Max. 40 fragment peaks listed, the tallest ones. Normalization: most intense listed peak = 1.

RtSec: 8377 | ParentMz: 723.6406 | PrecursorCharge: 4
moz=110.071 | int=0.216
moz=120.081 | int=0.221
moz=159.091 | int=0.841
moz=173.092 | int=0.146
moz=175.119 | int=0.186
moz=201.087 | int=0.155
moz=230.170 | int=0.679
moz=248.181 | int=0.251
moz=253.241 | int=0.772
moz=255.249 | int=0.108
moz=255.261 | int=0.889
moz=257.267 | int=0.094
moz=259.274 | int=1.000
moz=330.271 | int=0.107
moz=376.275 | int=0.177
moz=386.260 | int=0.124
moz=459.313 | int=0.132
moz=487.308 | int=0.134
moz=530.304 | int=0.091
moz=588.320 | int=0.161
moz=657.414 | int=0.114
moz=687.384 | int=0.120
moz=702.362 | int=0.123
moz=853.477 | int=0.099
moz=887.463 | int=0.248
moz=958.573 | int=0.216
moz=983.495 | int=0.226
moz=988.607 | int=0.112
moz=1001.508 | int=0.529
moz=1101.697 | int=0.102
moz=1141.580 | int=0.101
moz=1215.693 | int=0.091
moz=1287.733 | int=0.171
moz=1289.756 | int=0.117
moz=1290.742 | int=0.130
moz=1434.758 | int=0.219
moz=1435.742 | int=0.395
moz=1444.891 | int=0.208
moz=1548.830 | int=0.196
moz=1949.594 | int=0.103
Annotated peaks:
175.12 y1 +R
530.30 y4 +VQQ
988.61 y6 +K[TMT6plex]T
1101.70 y7 +I
201.09 b2 +EA
657.41 b4 +VK[TMT6plex]
887.46 b6 +DD
1001.51 b7 +N
983.50 b7-H2O
173.09 a2
588.32 internal-K[TMT6plex]DD
687.38 internal-VK[TMT6plex]DD
702.36 internal-K[TMT6plex]DDN
120.08 imm(F)
159.09 imm(W)
230.17 whole tag
Possible sequences:
1. EAVK[TMT6plex]DDNWLNNDFIK[TMT6plex]TVQQR (prob. 90%)
Molecular formula: C122[13C]8H205N33[15N]2O39 | Calculated mass: 2890.5343 Da | Matched intensity: 40% | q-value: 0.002 | Taxon: Mytilus galloprovincialis | Measured neutral mass: 2890.533 Da

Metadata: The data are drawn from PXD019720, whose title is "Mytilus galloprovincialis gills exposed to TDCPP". Sample: Mytilus galloprovincialis. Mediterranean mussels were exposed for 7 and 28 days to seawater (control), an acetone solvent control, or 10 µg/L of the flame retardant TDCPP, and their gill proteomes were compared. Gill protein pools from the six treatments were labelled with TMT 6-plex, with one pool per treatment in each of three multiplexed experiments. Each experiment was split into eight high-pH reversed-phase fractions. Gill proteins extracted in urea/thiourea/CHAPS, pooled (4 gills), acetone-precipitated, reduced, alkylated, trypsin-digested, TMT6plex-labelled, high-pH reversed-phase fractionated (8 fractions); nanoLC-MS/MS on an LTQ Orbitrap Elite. Conditions of this sample: run type: fraction series; material: gills; mixed conditions: control, solvent control (acetone) and TDCPP 10 µg/L at 7 and 28 days; extract: high pH reversed-phase peptide fraction; fraction: fraction 8. The protease here was trypsin. Acquisition was done on LTQ Orbitrap Elite.